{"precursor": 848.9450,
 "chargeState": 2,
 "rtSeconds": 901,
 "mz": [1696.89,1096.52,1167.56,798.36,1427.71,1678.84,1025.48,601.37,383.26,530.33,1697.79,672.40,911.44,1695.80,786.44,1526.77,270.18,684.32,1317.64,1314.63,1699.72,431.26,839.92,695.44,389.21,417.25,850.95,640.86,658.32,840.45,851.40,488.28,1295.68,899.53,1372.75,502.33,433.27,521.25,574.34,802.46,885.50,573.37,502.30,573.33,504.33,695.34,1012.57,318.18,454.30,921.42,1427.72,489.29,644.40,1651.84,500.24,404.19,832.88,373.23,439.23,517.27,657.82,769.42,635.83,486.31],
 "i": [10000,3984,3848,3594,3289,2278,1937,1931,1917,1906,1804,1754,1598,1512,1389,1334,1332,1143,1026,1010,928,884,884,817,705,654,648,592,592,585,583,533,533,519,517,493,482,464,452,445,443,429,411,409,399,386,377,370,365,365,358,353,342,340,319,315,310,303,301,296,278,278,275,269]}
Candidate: VAVIFAANINYDTGTK, 99%
Modifications: none
Elemental formula: C77H121N19O24
Calculated mass: 1695.8832 Da
Precursor mass error: -4.6 ppm
Intensity explained: 63%
Backbone bonds with an ion: 10 of 15
Cleavage: one end was not made by the enzyme
Stretches of unproven order: V1-A2, D12-K16
Peak labels: 1696.89 precursor, 1096.52 y10, 1167.56 y11, 798.36 y7, 1025.48 y9, 601.37 b6, 383.26 b4, 530.33 b5, 672.40 b7, 911.44 y8, 786.44 b8, 1526.77 y14, 270.18 b3, 684.32 y6, 1314.63 y12, 431.26 int AVIF, 839.92 precursor-H2O++, 840.45 precursor-NH3++, 899.53 b9, 502.33 a5, 521.25 y5, 573.37 a6, 1427.72 y13, 657.82 y12++, 769.42 b8-NH3

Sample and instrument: The protease here was trypsin. The peptide ions were fragmented by CID; the mass spectrometer was timsTOF Pro.